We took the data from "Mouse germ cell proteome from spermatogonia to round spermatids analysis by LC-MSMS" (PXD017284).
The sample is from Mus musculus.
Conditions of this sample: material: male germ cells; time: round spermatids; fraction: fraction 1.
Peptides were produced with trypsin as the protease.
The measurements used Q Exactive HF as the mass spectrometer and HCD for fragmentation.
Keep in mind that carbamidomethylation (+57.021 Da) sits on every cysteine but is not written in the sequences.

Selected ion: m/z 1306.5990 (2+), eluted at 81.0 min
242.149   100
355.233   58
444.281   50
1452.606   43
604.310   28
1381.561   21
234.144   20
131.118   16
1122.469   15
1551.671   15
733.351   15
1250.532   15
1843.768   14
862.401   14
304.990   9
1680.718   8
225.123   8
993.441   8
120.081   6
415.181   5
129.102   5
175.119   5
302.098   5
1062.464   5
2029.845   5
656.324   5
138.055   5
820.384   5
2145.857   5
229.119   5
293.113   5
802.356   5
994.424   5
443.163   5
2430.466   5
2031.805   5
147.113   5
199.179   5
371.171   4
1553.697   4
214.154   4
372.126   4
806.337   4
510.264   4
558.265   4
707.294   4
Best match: LQLLDGEYEVAMQEMEECPISK [99%]
PTMs: only the fixed ones; Elemental formula: C111H178N26O40S3; Precursor error: -0.8 ppm; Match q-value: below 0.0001; Taxon: Mus musculus; Neutral mass: 2611.183 Da; Stretches of unproven order: L1-Q2, L4-D5, G6-E7, P19-I20
Fragment matches: 129.102 [y1-H2O], 147.113 [y1], 214.154 [a2], 225.123 [b2-NH3], 229.119 [internal-LD], 234.144 [y2], 242.149 [b2], 293.113 [internal-EY], 302.098 [internal-DGE], 355.233 [b3], 371.171 [internal-CPI], 415.181 [internal-LDGE], 444.281 [y4], 604.310 [y5], 733.351 [y6], 862.401 [y7], 993.441 [y8], 1122.469 [y9], 1250.532 [y10], 1381.561 [y11], 1452.606 [y12], 1551.671 [y13], 1680.718 [y14], 1843.768 [y15], 2029.845 [y17]